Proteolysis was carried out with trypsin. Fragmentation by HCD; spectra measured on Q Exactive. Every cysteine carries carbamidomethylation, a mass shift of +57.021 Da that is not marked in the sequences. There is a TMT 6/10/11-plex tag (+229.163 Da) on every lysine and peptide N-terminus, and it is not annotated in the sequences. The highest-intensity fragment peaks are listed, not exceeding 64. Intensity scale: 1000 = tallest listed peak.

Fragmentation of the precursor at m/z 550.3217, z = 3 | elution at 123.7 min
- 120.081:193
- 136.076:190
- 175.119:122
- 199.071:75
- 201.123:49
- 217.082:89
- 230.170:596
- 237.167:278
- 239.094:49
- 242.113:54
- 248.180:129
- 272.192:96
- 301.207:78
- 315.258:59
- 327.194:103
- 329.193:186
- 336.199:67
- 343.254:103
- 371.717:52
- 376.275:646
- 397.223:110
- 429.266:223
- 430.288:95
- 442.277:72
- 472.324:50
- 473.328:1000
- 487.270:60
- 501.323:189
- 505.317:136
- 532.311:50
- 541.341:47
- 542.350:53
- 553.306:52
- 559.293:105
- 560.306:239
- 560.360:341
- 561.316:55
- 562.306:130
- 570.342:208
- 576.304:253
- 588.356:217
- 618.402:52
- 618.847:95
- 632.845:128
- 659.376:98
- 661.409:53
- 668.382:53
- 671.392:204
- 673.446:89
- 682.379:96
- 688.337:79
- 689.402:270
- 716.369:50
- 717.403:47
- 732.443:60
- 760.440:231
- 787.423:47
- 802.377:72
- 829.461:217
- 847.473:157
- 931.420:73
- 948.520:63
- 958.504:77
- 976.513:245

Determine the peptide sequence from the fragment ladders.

The precursor sits at m/z 550.3217 with charge 3+, so the neutral mass is 1647.943 Da.

Reading the y ions from the C-terminus, with water plus a proton (19.018) as the start:
y1 376.275: +357.257 = K(+229.16)
y2 473.328: +97.053 = P
y3 560.360: +87.032 = S
y4 673.446: +113.086 = L/I
Gap from the last y ion to MH+: 975.50 = a gap that this step does not resolve

With a proton (1.007) as the starting point, the b ladder from the N-terminus reads:
b1 343.254: +342.247 = L/I with the terminal +229.16
b2 430.288: +87.034 = S
b3 501.323: +71.035 = A
b4 588.356: +87.033 = S
b5 689.402: +101.046 = T
b6 760.440: +71.038 = A
b7 847.473: +87.033 = S
b8 976.513: +129.040 = E

For the matched peptide, LSASTASELSPK, the calculated mass is 1647.945 Da. Telling L from I takes more than these masses.

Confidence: almost certain
Identified fragments: int. SE-H2O (199.071); int. LS (201.123); int. SE (217.082); intact tag (230.170); y2++ (237.167); a1 (315.258); b1 (343.254); y1 (376.275); b2 (430.288); y2 (473.328); b3 (501.323); y3-H2O (542.350); y3 (560.360); b4-H2O (570.342); b4 (588.356); a5 (661.409); b5-H2O (671.392); y4 (673.446); b5 (689.402); a6 (732.443); b6 (760.440); b7-H2O (829.461); b7 (847.473); a8 (948.520); b8-H2O (958.504); b8 (976.513)